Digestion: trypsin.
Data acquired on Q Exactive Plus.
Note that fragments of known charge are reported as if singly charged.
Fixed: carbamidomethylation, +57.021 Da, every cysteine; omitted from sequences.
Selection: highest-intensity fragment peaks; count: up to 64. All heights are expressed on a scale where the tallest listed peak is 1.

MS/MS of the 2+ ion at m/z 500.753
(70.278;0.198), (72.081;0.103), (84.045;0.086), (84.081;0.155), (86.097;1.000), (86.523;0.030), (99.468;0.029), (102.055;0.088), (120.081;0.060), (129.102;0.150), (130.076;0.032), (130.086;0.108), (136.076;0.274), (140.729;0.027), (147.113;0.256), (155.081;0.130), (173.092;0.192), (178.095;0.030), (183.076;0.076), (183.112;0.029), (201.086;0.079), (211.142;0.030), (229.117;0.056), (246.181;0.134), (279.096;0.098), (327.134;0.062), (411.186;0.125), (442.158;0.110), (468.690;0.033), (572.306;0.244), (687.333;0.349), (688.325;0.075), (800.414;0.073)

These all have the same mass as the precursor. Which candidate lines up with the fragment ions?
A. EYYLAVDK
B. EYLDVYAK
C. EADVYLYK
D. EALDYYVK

Answer: D
Looking at matched b and y ions, we get 1 for A, 1 for B, 3 for C and 6 for D.

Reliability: very high
Assigned peaks: imm L/I at 86.097; y5 at 687.333; imm Y at 136.076; y1 at 147.113; y4 at 572.306; a2 at 173.092; imm K-NH3 at 84.081; y1-H2O at 129.102; y2 at 246.181; b4-H2O at 411.186; DYY internal at 442.158; y1-NH3 at 130.086; imm V at 72.081; DY internal at 279.096; a1 at 102.055; imm E-H2O at 84.045; b2 at 201.086; b2-H2O at 183.076; y6 at 800.414; YY internal at 327.134; LD internal at 229.117